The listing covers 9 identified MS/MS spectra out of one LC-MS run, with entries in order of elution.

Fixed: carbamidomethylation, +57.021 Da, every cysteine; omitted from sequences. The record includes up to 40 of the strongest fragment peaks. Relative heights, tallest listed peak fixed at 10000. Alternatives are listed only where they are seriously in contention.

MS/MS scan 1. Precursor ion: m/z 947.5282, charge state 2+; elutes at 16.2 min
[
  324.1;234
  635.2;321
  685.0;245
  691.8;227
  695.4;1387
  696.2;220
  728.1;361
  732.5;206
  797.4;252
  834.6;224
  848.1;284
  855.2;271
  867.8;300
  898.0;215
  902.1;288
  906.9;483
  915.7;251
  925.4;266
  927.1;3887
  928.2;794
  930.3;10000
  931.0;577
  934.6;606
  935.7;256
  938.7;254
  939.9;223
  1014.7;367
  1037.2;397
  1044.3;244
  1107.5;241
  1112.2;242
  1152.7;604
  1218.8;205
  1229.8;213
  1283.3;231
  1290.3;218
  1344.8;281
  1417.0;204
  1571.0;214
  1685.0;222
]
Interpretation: IPLIIDNTFATPYLFR (90%)
Interpreted peaks: 695.4 y5, 867.8 y7, 1014.7 y8, 1229.8 y10, 1344.8 y11, 1571.0 y13, 938.7 precursor-H2O^2+, 696.2 y5 isotope

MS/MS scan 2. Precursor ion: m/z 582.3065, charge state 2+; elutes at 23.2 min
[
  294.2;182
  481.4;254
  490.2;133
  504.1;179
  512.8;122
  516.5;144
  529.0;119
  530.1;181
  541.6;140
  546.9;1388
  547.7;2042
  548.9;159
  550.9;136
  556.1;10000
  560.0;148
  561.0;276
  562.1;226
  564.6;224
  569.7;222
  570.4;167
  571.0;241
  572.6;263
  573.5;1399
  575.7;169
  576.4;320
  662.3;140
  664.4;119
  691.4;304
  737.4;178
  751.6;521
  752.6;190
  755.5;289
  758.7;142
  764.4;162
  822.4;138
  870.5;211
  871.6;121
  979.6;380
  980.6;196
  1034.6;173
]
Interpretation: IAGGTGNAIDFK (90%)
Interpreted peaks: 979.6 y10, 755.5 b9, 870.5 b10, 576.4 y5-NH3, 481.4 y10-H2O^2+, 573.5 precursor-H2O^2+, 871.6 b10 isotope, 980.6 y10 isotope

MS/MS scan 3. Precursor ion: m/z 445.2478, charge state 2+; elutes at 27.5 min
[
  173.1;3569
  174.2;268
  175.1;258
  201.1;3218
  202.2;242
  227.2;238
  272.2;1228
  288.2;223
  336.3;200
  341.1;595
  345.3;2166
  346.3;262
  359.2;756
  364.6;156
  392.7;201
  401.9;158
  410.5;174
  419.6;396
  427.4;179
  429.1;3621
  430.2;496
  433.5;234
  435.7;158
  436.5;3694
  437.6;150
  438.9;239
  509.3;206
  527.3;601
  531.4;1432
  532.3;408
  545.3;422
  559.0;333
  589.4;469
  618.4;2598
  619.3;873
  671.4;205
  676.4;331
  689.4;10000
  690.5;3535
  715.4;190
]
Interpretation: SLASWGLR (99%)
Interpreted peaks: 288.2 y2, 345.3 y3, 531.4 y4, 618.4 y5, 689.4 y6, 201.1 b2, 272.2 b3, 359.2 b4, 545.3 b5, 715.4 b7, 671.4 y6-H2O, 341.1 b4-H2O, 527.3 b5-H2O, 173.1 a2, 436.5 precursor-H2O^2+, 532.3 y4 isotope, 619.3 y5 isotope, 690.5 y6 isotope

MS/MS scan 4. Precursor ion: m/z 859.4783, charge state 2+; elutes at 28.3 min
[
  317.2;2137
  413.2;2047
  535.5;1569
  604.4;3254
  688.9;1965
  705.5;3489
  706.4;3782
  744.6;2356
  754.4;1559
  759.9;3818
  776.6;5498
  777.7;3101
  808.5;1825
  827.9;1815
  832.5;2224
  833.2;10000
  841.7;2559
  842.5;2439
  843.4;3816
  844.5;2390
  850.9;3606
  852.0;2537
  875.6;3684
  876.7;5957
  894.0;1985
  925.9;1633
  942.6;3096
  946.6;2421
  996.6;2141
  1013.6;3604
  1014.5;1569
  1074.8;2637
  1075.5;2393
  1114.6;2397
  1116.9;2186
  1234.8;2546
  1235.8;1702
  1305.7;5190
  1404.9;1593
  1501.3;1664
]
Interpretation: TVLVACGAAVATSTVVAK (99%)
Interpreted peaks: 317.2 y3, 604.4 y6, 705.5 y7, 776.6 y8, 875.6 y9, 946.6 y10, 1074.8 y12, 1234.8 y13, 1305.7 y14, 1404.9 y15, 413.2 b4, 843.4 b9, 942.6 b10, 1013.6 b11, 1114.6 b12, 754.4 b8-H2O, 744.6 a8, 850.9 precursor-H2O^2+, 777.7 y8 isotope, 844.5 b9 isotope, 1014.5 b11 isotope, 1235.8 y13 isotope

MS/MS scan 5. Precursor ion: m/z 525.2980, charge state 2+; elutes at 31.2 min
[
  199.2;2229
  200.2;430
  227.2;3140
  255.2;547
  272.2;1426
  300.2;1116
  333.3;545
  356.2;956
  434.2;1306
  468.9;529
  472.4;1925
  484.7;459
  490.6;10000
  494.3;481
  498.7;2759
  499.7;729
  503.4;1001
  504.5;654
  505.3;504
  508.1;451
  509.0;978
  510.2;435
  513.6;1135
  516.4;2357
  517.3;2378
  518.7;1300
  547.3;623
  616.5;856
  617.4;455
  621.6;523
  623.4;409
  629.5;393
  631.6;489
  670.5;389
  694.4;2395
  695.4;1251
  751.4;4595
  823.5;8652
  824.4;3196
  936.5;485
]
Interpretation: LLEFLTEGK (99%)
Interpreted peaks: 333.3 y3, 434.2 y4, 547.3 y5, 694.4 y6, 823.5 y7, 936.5 y8, 468.9 y8^2+, 227.2 b2, 356.2 b3, 503.4 b4, 616.5 b5, 199.2 a2, 516.4 precursor-H2O^2+, 517.3 precursor-NH3^2+, 617.4 b5 isotope, 695.4 y6 isotope, 824.4 y7 isotope

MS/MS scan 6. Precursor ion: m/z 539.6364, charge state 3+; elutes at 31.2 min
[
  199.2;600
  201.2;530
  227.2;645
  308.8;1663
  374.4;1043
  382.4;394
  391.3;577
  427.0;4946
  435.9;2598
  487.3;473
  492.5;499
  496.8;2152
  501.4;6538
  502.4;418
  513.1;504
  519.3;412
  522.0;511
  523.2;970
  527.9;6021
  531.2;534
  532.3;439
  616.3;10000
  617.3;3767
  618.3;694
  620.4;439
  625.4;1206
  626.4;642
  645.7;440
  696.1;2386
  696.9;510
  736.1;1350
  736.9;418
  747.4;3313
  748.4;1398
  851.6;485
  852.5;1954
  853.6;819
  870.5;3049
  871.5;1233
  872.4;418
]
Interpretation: IISVLVSSAMPDTGVK (90%)
Interpreted peaks: 519.3 y5, 616.3 y6, 308.8 y6^2+, 747.4 y7, 374.4 y7^2+, 496.8 y10^2+, 696.1 y14^2+, 227.2 b2, 625.4 b6, 870.5 b9, 435.9 b9^2+, 501.4 b10^2+, 736.1 b15^2+, 391.3 b8-H2O^2+, 852.5 b9-H2O, 427.0 b9-H2O^2+, 492.5 b10-H2O^2+, 199.2 a2, 617.3 y6 isotope, 626.4 b6 isotope, 748.4 y7 isotope, 853.6 b9-H2O isotope, 871.5 b9 isotope

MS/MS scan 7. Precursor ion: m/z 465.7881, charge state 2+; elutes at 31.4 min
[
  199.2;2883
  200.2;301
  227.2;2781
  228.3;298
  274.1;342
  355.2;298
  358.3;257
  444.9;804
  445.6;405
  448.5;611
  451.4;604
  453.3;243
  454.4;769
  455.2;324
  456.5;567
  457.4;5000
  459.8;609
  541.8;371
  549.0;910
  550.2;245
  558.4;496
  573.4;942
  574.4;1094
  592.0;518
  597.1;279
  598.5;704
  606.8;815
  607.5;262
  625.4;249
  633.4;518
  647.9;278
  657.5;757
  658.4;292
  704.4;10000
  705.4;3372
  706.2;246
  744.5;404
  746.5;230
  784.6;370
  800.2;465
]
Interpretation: LIMAELLK (95%)
Interpreted peaks: 573.4 y5, 704.4 y6, 227.2 b2, 358.3 b3, 558.4 b5, 784.6 b7, 355.2 y3-H2O, 199.2 a2, 705.4 y6 isotope

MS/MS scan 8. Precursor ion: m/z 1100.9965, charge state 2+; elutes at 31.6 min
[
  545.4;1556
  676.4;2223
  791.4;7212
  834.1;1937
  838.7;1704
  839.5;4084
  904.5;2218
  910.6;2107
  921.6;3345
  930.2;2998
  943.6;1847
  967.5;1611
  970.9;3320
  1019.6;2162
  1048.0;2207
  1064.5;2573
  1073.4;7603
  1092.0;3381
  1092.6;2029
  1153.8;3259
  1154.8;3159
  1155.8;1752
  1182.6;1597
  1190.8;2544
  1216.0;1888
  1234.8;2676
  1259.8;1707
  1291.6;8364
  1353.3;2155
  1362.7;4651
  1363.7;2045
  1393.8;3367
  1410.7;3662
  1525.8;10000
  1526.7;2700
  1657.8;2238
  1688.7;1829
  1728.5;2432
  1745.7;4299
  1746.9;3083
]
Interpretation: DGAVLGYYAGNTDIDMADSPR (99%)
Interpreted peaks: 545.4 y5, 791.4 y7, 904.5 y8, 1019.6 y9, 1234.8 y11, 1291.6 y12, 1362.7 y13, 1525.8 y14, 1688.7 y15, 1745.7 y16, 930.2 y17^2+, 839.5 b8, 910.6 b9, 967.5 b10, 1182.6 b12, 1410.7 b14, 1064.5 b11-NH3, 676.4 y6 or b7, 1092.0 precursor-H2O^2+, 1363.7 y13 isotope, 1526.7 y14 isotope

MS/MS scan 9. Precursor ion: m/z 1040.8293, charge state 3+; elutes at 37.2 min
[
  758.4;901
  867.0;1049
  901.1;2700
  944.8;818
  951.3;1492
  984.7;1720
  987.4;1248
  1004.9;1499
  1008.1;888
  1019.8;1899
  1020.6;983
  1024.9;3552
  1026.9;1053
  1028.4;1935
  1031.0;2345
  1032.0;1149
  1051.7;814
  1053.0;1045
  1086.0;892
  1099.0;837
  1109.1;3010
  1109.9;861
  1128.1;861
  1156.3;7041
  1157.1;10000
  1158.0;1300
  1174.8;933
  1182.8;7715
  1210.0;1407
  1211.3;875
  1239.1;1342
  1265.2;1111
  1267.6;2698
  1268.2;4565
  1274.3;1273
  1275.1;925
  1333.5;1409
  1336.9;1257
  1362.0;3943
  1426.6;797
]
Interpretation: GIVEGMGIFDDVSSPTYTLVNAYEDGDKK (90%)
Interpreted peaks: 758.4 y13^2+, 901.1 y16^2+, 944.8 y17^2+, 1051.7 y19^2+, 1109.1 y20^2+, 1182.8 y21^2+, 1239.1 y22^2+, 1267.6 y23^2+, 1333.5 y24^2+, 1362.0 y25^2+, 1426.6 y26^2+, 951.3 y26^3+, 1099.0 b21^2+

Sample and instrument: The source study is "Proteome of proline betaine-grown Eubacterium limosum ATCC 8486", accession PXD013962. The sample material stems from Eubacterium limosum. Recorded for this sample: strain: ATCC 8486; material: cells; medium: defined medium with 50 mM proline betaine; treatment: growth substrate proline betaine. Enzymatic digestion was performed using trypsin. Instrument | Orbitrap Fusion. The fragment scans are low resolution (about ±0.5 m/z).